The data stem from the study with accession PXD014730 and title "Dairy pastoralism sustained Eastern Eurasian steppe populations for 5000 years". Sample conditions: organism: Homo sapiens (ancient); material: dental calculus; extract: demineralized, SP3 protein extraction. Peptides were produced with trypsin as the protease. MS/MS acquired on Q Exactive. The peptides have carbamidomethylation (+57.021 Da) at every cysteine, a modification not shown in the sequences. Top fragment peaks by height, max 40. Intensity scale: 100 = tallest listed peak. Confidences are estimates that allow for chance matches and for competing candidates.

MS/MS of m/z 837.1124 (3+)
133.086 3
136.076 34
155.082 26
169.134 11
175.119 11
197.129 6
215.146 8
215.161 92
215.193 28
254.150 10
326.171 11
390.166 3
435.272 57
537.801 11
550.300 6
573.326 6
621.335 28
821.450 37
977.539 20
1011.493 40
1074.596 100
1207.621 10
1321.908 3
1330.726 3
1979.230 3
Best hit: AGLFLAM[Oxidation]QYPVEVPGVTVAN[Deamidated]FLR
Estimated confidence: 0.90
Chemical formula: C117H181N27O32S
Calculated monoisotopic mass: 2508.3087 Da
Precursor error: +2.7 ppm
Matched intensity: 74%
Bonds covered: 9 of 22
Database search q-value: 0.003
Observed mass: 2508.315 Da
Residues whose order the peaks leave open: A1-Y9, P10-V11, E12-V13, G15-V16, T17-V18, F21-L22
Labelled peaks:
imm. Y 136.076
internal PG 155.082
internal PV-CO 169.134
y1 175.119
internal PV 197.129
internal VPG 254.150
internal PVE 326.171
y3 435.272
y10(2+) 537.801
y4 550.300
y5 621.335
y7 821.450
y9 977.539
b9 1011.493
y10 1074.596
b11 1207.621